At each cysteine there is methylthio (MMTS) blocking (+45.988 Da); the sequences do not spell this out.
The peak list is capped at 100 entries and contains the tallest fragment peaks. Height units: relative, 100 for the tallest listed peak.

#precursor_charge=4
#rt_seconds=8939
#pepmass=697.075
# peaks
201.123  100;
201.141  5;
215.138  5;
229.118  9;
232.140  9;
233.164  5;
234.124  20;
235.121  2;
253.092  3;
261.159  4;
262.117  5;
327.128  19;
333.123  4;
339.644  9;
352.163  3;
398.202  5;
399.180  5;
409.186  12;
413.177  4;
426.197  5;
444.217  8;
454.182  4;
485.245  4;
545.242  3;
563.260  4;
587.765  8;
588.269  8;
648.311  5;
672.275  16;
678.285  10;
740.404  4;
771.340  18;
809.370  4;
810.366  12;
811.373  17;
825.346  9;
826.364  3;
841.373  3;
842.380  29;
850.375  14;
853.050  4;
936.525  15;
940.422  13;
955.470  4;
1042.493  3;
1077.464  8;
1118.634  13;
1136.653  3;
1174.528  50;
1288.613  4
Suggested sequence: DIPNDVHDFIGQM(+15.99)LPHEYYFYR
ID confidence: good
Mods: oxidation on M13; Elemental formula: C129H177N31O37S; Calculated mass: 2784.2642 Da; Bonds covered: 8 of 21; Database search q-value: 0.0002; Source protein: Post-transcriptional regulator MKT1 (MKT1, P40850); Species: Saccharomyces cerevisiae; Neutral mass: 2784.271 Da; Order not fixed by the main ion series: D1-I2, P3-I10, G11-L14, F20-R22
Fragment annotation: a2 (201.123), b2 (229.118), int. FI-CO (233.164), int. HD (253.092), int. FI (261.159), int. PND (327.128), int. GQM(+15.99) (333.123), int. DVH (352.163), int. PNDV (426.197), y3 (485.245), y8++ (587.765), y8++ isotope (588.269), y4 (648.311), int. PNDVHD (678.285), y12++ (810.366), y5 (811.373), y20+++ (853.050), y6 (940.422), y7 (1077.464), y8 (1174.528)

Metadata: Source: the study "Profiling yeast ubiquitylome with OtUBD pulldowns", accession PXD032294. Species sampled: Saccharomyces cerevisiae. For digestion, trypsin was used. Acquisition instrument: Q Exactive.